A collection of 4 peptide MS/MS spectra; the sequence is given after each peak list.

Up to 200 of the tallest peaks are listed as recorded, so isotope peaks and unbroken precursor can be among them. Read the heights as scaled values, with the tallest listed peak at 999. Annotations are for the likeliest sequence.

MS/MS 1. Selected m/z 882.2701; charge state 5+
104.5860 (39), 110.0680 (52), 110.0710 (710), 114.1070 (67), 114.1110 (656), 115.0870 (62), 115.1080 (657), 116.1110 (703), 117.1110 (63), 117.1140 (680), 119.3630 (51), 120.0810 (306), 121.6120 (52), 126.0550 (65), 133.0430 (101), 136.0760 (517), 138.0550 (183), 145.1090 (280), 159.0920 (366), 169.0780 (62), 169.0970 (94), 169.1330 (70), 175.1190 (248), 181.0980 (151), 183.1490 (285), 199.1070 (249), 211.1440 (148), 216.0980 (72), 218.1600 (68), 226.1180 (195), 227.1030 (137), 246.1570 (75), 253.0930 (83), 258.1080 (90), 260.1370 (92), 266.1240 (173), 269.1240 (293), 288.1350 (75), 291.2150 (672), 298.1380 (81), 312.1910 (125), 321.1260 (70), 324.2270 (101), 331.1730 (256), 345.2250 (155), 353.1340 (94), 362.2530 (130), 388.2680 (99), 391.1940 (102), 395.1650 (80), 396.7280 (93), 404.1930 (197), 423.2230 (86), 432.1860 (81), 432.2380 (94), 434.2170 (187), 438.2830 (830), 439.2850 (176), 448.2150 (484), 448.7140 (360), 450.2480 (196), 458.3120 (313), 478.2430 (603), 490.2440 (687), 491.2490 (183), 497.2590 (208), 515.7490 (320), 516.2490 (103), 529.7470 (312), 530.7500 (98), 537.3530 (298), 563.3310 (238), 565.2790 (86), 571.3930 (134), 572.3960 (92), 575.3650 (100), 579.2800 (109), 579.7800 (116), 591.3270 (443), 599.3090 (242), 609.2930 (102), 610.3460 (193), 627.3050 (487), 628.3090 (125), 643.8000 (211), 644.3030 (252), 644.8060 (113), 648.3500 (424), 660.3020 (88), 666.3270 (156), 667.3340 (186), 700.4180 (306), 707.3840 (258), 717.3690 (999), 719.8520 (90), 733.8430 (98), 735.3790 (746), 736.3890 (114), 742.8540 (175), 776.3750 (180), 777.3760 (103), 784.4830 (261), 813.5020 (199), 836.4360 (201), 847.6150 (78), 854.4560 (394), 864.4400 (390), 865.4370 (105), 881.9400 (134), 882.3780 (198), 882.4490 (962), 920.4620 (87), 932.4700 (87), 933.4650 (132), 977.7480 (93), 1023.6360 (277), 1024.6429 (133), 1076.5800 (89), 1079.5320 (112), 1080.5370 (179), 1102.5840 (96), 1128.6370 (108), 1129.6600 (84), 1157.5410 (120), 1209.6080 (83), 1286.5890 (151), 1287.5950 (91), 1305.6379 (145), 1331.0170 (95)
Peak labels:
mz,ion
291.2150,y1 +K[iTRAQ4plex]
438.2830,y2 +F
537.3530,y3 +V
700.4180,y4 +Y
813.5020,y5 +L
1023.6360,y7 +PI
490.2440,b3 +[iTRAQ4plex]-VMD
627.3050,b4 +H
391.1940,b6^2+ +PG
448.2150,b7^2+ +N
529.7470,b8^2+ +Y
1157.5410,b9 +V
579.2800,b9^2+
1286.5890,b10 +E
643.8000,b10^2+
742.8540,b12^2+ +PT
609.2930,b4-18
733.8430,b12-18^2+
599.3090,a4
1102.5840,precursor^4+
269.1240,int. PGN
312.1910,int. PTI
324.2270,int. PIL
395.1650,int. HQE
432.1860,int. PGNY
660.3020,int. PGNYVE
110.0710,immonium H
120.0810,immonium F
136.0760,immonium Y
145.1090,whole tag
114.1070,tag reporter
114.1110,tag reporter
115.1080,tag reporter
116.1110,tag reporter
117.1110,tag reporter
117.1140,tag reporter
439.2850,y2 13C
448.7140,b7^2+ 13C
491.2490,b3 13C
579.7800,b9^2+ 13C
628.3090,b4 13C
644.3030,b10^2+ 13C
644.8060,b10^2+ 13C2
1024.6429,y7 13C
1287.5950,b10 13C
Top hit: [iTRAQ4plex]-VMDHPGNYVEPTIVTGLAHDAPIVHQETFAPILYVFK[iTRAQ4plex]
How sure: probable, 90%
Alternative assignments: -
PTMs: an iTRAQ 4-plex tag on the N-terminus and an iTRAQ 4-plex tag on K37; Calculated monoisotopic mass: 4406.3017 Da; Source protein: Alpha-aminoadipic semialdehyde dehydrogenase (Aldh7a1, Q9DBF1); Protein's organism: Mus musculus

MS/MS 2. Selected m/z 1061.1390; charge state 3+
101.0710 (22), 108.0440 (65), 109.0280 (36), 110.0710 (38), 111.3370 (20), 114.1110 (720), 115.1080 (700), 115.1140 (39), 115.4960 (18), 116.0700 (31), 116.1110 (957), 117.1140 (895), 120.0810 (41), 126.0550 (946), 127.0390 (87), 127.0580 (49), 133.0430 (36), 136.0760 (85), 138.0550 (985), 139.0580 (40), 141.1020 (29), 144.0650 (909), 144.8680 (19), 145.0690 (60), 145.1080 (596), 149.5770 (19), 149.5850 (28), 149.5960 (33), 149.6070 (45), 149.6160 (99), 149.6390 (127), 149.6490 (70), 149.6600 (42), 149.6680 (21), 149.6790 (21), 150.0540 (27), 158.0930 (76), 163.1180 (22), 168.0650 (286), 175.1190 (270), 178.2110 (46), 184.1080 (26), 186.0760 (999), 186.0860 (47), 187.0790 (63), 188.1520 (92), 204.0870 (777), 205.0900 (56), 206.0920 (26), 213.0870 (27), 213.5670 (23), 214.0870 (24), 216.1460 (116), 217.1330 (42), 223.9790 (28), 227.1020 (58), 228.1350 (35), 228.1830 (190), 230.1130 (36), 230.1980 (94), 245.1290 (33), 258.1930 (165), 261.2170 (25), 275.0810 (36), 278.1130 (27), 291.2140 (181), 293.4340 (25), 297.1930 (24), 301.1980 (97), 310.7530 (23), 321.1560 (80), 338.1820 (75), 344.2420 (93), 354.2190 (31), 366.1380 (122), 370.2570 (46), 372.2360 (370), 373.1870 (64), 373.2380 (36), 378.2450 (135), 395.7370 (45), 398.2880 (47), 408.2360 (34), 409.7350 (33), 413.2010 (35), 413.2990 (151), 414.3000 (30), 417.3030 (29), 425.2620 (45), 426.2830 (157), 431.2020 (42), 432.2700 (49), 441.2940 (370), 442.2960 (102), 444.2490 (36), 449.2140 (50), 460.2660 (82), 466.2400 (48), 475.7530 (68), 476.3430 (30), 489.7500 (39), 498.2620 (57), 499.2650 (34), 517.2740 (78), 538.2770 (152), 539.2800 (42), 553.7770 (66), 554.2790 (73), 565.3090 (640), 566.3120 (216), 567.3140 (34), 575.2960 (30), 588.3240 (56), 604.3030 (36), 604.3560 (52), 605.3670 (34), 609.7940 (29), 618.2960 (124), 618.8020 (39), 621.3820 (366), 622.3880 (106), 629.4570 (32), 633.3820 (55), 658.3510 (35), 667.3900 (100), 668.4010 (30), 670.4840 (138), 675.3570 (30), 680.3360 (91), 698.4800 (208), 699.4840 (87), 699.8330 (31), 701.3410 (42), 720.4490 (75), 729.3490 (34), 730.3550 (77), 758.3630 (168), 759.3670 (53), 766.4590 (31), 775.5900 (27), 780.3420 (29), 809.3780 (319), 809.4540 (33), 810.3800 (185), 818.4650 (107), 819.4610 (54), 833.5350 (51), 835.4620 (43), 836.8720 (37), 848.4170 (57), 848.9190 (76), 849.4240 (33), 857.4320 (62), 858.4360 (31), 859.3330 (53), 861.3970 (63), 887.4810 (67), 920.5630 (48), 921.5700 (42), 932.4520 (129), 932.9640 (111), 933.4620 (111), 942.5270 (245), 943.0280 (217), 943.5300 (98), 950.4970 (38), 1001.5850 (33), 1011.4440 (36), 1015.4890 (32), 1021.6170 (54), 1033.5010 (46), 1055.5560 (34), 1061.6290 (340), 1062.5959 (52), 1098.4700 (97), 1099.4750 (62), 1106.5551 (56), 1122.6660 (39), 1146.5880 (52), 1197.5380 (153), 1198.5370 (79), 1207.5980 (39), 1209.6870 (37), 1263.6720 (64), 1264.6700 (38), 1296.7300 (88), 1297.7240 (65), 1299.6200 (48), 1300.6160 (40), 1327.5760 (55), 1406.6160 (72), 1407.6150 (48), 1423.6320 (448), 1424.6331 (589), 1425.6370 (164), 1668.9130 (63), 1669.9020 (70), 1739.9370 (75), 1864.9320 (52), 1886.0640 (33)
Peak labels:
mz,ion
291.2140,y1 +K[iTRAQ4plex]
378.2450,y2 +S
538.2770,y3 +C[Carbamidomethyl]
701.3410,y4 +Y
758.3630,y5 +G
857.4320,y6 +V
417.3030,b1 +[iTRAQ4plex]-K[iTRAQ4plex]
633.3820,b3 +SE
818.4650,b5 +GQ
409.7350,b5^2+
489.7500,b6^2+ +C[Carbamidomethyl]
1106.5551,b7 +Q
553.7770,b7^2+
618.2960,b8^2+ +E
699.8330,b9^2+ +Y
836.8720,b11^2+ +C[Carbamidomethyl]N
609.7940,b8-17^2+
476.3430,a2
101.0710,immonium Q
120.0810,immonium F
133.0430,immonium C(cam)
136.0760,immonium Y
145.1080,whole tag
114.1110,tag reporter
115.1080,tag reporter
115.1140,tag reporter
116.1110,tag reporter
117.1140,tag reporter
539.2800,y3 13C
554.2790,b7^2+ 13C
618.8020,b8^2+ 13C
759.3670,y5 13C
819.4610,b5 13C
858.4360,y6 13C
Top hit: [iTRAQ4plex]-K[iTRAQ4plex]SEGQC[Carbamidomethyl]QEYC[Carbamidomethyl]NFM[Oxidation]ETQVGYC[Carbamidomethyl]SK[iTRAQ4plex]
How sure: probable, 90%
Alternative assignments: -
PTMs: an iTRAQ 4-plex tag on the N-terminus, an iTRAQ 4-plex tag on K1, carbamidomethylation on C6, carbamidomethylation on C10, oxidation on M13, carbamidomethylation on C20 and an iTRAQ 4-plex tag on K22; Calculated monoisotopic mass: 3180.3986 Da; Source protein: Sperm-associated antigen 11B (Spag11b, Q3UW43); Protein's organism: Mus musculus

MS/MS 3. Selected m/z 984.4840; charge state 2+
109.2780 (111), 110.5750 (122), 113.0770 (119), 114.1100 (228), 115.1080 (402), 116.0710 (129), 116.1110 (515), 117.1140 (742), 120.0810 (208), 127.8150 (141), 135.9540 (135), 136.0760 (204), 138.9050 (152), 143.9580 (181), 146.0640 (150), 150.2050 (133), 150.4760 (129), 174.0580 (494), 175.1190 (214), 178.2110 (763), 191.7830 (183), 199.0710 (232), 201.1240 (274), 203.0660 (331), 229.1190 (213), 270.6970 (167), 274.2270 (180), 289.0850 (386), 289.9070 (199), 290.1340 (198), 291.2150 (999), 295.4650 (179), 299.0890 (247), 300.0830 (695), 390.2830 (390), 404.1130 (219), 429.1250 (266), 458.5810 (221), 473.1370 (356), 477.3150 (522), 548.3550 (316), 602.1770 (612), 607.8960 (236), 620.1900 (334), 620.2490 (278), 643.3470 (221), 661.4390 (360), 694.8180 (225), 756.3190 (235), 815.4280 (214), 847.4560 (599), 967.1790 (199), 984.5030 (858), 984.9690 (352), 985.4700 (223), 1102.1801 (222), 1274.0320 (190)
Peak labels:
mz,ion
291.2150,y1 +K[iTRAQ4plex]
390.2830,y2 +V
477.3150,y3 +S
548.3550,y4 +A
661.4390,y5 +L
174.0580,b1 +[Acetyl]-M
289.0850,b2 +D
404.1130,b3 +D
620.1900,b5 +SE
473.1370,b4-18
602.1770,b5-18
146.0640,a1
114.1100,tag reporter
115.1080,tag reporter
116.1110,tag reporter
117.1140,tag reporter
Top hit: [Acetyl]-MDDSEVESTASILASVK[iTRAQ4plex]
How sure: secure, 99%
Alternative assignments: -
PTMs: acetylation on the N-terminus and an iTRAQ 4-plex tag on K17; Calculated monoisotopic mass: 1966.9527 Da

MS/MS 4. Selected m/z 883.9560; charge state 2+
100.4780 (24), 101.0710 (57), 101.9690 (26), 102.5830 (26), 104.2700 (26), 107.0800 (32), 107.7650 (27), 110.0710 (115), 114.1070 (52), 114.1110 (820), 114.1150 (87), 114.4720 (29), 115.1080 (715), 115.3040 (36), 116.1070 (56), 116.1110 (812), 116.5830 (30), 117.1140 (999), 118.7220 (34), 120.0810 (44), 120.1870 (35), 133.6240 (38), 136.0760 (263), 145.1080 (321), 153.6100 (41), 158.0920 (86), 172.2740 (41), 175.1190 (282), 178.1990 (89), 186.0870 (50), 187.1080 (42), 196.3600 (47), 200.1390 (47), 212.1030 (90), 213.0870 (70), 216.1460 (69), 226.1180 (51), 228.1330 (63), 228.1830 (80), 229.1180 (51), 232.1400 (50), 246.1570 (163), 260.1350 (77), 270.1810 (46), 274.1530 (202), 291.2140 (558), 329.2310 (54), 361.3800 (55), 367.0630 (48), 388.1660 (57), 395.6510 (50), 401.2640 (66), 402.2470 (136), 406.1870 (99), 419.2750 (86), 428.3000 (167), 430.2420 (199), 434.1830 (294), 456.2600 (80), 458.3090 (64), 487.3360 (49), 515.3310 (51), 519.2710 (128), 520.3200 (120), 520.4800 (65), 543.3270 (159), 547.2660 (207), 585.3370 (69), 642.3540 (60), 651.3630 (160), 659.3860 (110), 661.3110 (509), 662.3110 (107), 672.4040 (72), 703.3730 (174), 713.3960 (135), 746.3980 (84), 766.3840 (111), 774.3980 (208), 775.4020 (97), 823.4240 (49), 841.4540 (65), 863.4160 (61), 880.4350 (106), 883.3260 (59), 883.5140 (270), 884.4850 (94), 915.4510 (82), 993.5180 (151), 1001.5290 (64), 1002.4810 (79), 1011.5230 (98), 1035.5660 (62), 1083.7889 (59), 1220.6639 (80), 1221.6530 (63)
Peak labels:
mz,ion
291.2140,y1 +K[iTRAQ4plex]
419.2750,y2 +Q
520.3200,y3 +T
651.3630,y4 +M
766.3840,y5 +D
880.4350,y6 +N
993.5180,y7 +L
1220.6639,y9 +NL
274.1530,b1 +[iTRAQ4plex]-E
434.1830,b2 +C[Carbamidomethyl]
547.2660,b3 +L
661.3110,b4 +N
774.3980,b5 +L
1001.5290,b7 +LN
401.2640,y2-18
402.2470,y2-17
863.4160,y6-17
246.1570,a1
406.1870,a2
519.2710,a3
746.3980,a5
200.1390,int. LN-28
228.1330,int. LN
388.1660,int. C[Carbamidomethyl]LN
101.0710,immonium Q
145.1080,whole tag
114.1070,tag reporter
114.1110,tag reporter
114.1150,tag reporter
115.1080,tag reporter
116.1070,tag reporter
116.1110,tag reporter
117.1140,tag reporter
662.3110,b4 13C
775.4020,b5 13C
Top hit: [iTRAQ4plex]-EC[Carbamidomethyl]LNLLNDMTQK[iTRAQ4plex]
How sure: secure, 99%
Alternative assignments: -
PTMs: an iTRAQ 4-plex tag on the N-terminus, carbamidomethylation on C2 and an iTRAQ 4-plex tag on K12; Calculated monoisotopic mass: 1765.8946 Da; Source protein: Nucleoporin NDC1 (Ndc1, Q8VCB1); Protein's organism: Mus musculus

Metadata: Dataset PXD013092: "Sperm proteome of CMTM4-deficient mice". Origin (species): Mus musculus. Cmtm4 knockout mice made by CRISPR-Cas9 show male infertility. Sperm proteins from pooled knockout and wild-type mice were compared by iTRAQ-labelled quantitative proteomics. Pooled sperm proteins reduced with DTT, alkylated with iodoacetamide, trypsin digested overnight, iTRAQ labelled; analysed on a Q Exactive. Experimental condition: material: sperm; itraq mix: Cmtm4 knockout and wild type. Protease: trypsin. Measurements were performed with Q Exactive as the instrument.